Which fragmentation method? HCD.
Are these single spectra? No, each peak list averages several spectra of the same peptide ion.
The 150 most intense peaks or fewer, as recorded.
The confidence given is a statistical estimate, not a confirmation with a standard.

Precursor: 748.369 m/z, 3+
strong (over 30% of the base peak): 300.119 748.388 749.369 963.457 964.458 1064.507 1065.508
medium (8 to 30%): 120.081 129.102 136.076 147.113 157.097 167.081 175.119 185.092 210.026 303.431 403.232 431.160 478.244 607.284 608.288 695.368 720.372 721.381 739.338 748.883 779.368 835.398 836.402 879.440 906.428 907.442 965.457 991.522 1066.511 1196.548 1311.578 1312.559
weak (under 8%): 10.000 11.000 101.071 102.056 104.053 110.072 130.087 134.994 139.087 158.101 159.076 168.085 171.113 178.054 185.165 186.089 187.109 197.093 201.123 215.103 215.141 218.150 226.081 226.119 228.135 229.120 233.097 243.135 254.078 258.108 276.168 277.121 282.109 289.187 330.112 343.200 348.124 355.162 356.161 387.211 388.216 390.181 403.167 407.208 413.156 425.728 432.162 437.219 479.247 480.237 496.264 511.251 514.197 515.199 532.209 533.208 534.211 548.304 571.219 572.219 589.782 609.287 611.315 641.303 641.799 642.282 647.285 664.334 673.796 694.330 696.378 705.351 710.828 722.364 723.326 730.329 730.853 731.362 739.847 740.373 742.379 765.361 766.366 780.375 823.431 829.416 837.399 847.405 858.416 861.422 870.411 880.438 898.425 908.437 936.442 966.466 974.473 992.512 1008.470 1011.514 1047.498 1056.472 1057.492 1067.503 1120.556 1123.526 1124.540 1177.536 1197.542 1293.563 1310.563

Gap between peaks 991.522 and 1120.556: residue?
Gap: 129.034 | Match: glutamate (E) | Residue mass: 129.043

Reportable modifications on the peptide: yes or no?
Yes, report dioxidation on I16.

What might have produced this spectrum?
1. LGEHNIDVLEGNEQFI(diox)NAAK | confident, 99%

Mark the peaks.
y19++ (1065.508); y17-H2O++ (963.457); b7 (779.368); y1-H2O (129.102); y4 (403.232); b9 (991.522); y1 (147.113); immonium F (120.081); y6 (695.368); immonium H (110.072); b10 (1120.556); y2 (218.150); b7 isotope (780.375); b9 isotope (992.512); b6 (664.334); immonium E (102.056); b2 (171.113); y10 (1123.526); y1-NH3 (130.087); immonium Q (101.071); y3 (289.187); y2-NH3 (201.123); y5 (548.304); y10 isotope (1124.540); b9++ (496.264); y7 (823.431); b13++ (710.828); b8-NH3 (861.422); y6 isotope (696.378); b4 (437.219)

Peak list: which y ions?
y1, y2, y3, y4, y5, y6, y7, y10 and y19.